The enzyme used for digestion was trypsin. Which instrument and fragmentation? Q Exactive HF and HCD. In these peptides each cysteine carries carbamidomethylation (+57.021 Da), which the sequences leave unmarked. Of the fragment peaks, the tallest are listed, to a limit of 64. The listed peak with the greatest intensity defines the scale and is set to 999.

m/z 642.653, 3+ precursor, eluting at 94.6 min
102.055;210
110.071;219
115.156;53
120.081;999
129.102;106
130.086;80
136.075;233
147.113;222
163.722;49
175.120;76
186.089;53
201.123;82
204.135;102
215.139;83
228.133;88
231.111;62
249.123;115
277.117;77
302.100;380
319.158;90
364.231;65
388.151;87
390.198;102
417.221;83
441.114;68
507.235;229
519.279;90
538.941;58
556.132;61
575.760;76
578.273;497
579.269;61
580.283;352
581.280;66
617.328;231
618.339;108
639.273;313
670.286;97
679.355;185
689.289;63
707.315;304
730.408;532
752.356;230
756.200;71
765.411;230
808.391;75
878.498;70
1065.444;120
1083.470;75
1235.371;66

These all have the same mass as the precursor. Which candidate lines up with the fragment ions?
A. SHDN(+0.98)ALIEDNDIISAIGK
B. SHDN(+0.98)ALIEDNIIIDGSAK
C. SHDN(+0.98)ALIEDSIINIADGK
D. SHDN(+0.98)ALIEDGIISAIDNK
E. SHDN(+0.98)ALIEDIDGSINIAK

Final answer: C, SHDN(+0.98)ALIEDSIINIADGK.

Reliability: 90%
Fragment ions: 102.055 immonium E, 110.071 immonium H, 129.102 y1-H2O, 130.086 y1-NH3, 147.113 y1, 204.135 y2, 302.100 int. DN(+0.98)A, 319.158 y3, 390.198 y4, 617.328 y6, 639.273 b6, 730.408 y7, 752.356 b7, 1065.444 b10-H2O